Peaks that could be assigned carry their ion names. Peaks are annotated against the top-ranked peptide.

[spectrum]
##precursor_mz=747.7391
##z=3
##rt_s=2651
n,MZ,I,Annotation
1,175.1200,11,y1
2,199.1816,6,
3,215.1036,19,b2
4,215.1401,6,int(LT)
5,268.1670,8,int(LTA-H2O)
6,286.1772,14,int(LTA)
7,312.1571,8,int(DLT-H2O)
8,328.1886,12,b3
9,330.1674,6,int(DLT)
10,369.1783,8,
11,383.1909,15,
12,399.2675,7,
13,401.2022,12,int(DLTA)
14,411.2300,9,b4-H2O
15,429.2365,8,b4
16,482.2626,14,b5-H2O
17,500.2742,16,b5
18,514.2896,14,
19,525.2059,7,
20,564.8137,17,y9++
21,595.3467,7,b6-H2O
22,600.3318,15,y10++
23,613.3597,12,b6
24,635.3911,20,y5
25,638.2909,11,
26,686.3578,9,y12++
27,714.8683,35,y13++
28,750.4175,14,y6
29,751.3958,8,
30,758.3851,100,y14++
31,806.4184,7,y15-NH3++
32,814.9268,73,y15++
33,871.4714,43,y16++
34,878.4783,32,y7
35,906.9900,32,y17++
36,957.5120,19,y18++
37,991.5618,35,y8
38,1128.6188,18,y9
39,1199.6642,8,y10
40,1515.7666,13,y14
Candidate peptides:
1. VDLTALISGGDAHLQDFTIVR, 0.99
Modified residues: none; Formula: C99H161N27O32; Bond coverage: 15 of 20; Protein: DNA-binding protein (DVU_2251, Q729U7); Precursor neutral mass: 2240.195 Da; Residues the ladder does not order: V1-D2, G10-D11, F17-V20

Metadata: The study's record names Nitratidesulfovibrio vulgaris str. Hildenborough and Methanococcus maripaludis S2. Recorded for this sample: material: whole cells; medium: CCMA medium, anaerobic, 37 °C; time: stationary phase. Protease: trypsin. The mass spectrometer used was Orbitrap Exploris 480, with HCD as the fragmentation method.